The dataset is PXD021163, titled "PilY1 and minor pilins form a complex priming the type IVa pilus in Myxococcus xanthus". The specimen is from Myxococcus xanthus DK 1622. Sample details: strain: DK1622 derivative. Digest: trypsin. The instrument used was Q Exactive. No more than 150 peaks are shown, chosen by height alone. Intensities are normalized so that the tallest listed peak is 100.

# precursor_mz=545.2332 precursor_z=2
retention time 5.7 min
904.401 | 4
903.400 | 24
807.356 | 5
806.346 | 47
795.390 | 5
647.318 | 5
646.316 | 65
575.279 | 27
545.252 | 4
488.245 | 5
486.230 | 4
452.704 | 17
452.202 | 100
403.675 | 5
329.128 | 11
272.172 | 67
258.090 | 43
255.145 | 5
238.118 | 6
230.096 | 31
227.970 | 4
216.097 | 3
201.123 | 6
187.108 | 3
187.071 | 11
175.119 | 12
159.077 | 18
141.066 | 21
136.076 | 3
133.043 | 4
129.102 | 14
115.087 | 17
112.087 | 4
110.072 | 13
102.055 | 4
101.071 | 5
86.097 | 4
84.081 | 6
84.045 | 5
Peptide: ADPC[+57.0215]ASSEPR
How sure: 99%
PTMs: carbamidomethylation on C4 | Elemental formula: C42H68N14O18S | Theoretical neutral mass: 1088.4557 Da | Matched intensity: 82% | Cleavages seen: 7 of 9 | Organism: Myxococcus xanthus | Measured neutral mass: 1088.452 Da | Order not shown by the fragments: A1-D2, S7-E8
Fragment ions: 175.119: y1; 272.172: y2; 488.245: y4; 575.279: y5; 646.316: y6; 806.346: y7; 403.675: y7^2; 903.400: y8; 452.202: y8^2; 187.071: b2; 255.145: y2-NH3; 159.077: a2; 230.096: PC[+57.0215]-CO internal; 258.090: PC[+57.0215] internal; 329.128: PC[+57.0215]A internal; 84.045: Imm-E-H2O; 102.055: Imm-E; 112.087: Imm-R-NH3; 133.043: Imm-C(cam); 452.704: y8^2+i; 647.318: y6+i; 807.356: y7+i; 904.401: y8+i